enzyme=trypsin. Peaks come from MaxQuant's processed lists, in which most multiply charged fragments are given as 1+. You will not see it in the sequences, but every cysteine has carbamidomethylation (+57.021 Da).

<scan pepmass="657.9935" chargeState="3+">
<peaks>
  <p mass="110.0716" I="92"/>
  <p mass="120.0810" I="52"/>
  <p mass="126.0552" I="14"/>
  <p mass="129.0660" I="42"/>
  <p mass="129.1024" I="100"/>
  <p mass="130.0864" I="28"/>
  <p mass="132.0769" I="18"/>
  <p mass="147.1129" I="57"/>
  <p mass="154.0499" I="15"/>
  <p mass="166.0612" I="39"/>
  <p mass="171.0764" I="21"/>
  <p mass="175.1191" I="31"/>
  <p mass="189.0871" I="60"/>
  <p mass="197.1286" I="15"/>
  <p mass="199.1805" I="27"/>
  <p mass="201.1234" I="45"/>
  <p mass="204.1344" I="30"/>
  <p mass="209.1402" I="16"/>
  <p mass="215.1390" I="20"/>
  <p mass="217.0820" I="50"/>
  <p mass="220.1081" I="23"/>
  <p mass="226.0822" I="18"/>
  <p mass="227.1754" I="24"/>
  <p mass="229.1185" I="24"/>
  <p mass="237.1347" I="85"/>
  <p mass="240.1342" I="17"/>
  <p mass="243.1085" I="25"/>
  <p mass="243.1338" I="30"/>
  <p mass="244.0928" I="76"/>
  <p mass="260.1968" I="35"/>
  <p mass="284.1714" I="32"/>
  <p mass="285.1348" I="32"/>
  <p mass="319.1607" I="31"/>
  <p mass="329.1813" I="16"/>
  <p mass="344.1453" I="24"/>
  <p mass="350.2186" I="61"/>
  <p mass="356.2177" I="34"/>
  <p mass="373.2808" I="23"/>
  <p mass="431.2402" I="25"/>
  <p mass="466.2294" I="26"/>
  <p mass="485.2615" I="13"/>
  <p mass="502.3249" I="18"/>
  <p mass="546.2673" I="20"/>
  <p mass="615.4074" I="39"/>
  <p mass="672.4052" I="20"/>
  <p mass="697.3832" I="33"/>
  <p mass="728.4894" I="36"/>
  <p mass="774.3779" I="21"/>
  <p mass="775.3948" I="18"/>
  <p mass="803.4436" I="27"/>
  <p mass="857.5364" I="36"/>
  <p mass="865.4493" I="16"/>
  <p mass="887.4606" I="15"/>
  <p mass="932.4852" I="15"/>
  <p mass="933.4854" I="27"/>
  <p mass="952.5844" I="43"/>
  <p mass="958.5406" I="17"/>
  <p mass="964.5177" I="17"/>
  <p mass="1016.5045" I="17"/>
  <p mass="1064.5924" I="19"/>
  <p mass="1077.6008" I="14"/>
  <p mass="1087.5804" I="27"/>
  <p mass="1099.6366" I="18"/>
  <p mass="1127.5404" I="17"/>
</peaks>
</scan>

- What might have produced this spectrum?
  AGDLDDLKQELDIDFHK
Estimated probability: 99%
Competing matches: nothing close

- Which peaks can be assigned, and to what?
  129.1024: y1-H2O; 110.0716: imm(H); 244.0928: b3; 147.1129: y1; 120.0810: imm(F); 129.0660: b2; 284.1714: y2; 130.0864: y1-NH3; 431.2402: y3; 344.1453: int DLD; 774.3779: y6; 546.2673: y4; 226.0822: b3-H2O; 1127.5404: y9-NH3; 1016.5045: y8; 887.4606: y7